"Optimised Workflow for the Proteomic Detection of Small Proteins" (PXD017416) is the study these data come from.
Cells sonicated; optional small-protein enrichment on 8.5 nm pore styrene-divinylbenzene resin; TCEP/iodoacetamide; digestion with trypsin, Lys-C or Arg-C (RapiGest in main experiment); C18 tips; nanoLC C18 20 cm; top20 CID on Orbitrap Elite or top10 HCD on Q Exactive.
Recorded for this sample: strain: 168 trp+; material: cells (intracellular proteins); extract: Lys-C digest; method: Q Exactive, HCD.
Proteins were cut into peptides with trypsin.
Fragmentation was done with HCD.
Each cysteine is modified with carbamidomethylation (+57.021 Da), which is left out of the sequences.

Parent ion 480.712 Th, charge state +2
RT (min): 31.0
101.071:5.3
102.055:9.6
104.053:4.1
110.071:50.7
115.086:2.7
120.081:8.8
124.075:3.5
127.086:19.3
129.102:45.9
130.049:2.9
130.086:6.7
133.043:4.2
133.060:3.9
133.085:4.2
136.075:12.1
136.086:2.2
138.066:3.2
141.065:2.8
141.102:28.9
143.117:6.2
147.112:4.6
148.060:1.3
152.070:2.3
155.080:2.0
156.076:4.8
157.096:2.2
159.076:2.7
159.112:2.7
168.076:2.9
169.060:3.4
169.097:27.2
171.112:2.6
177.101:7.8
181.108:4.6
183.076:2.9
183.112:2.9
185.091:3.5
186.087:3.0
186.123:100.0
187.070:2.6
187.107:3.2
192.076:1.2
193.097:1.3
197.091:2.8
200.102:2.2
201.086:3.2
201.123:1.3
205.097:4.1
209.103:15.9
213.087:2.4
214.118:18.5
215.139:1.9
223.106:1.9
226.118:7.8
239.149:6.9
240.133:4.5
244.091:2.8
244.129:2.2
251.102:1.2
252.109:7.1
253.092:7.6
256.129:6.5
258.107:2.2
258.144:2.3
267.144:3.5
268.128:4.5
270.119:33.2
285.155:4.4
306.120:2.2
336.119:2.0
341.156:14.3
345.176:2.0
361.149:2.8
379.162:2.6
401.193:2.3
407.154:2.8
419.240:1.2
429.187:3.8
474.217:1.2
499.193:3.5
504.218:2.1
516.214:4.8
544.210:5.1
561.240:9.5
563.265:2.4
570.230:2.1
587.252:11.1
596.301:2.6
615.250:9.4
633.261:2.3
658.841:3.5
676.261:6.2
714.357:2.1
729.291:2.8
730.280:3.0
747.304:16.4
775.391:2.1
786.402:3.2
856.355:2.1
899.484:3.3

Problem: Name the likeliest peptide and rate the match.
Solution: NVADGYAHN
Confidence in the match: very strong

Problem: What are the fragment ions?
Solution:
* 110.071 = Imm-H
* 133.060 = y1
* 136.075 = Imm-Y
* 143.117 = VA-CO internal
* 159.076 = AD-CO internal
* 171.112 = VA internal
* 181.108 = AH-CO internal
* 186.123 = a2
* 187.070 = AD internal
* 197.091 = b2-NH3
* 209.103 = AH internal
* 214.118 = b2
* 244.091 = ADG internal
* 252.109 = y2-H2O
* 253.092 = y2-NH3
* 267.144 = b3-H2O
* 268.128 = b3-NH3
* 270.119 = y2
* 285.155 = b3
* 336.119 = DGY internal
* 341.156 = y3
* 407.154 = ADGY internal
* 429.187 = GYAH internal
* 504.218 = y4
* 544.210 = y5-NH3
* 561.240 = y5
* 676.261 = y6
* 729.291 = y7-H2O
* 730.280 = y7-NH3
* 747.304 = y7

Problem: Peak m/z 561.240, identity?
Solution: That peak, m/z 561.240, is y5: the last 5 residues (GYAHN), charge 1+.

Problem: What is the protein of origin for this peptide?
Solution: Large ribosomal subunit protein bL9 (rplI, P37437), residues 20 to 28.

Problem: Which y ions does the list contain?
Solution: y1, y2, y3, y4, y5, y6 and y7.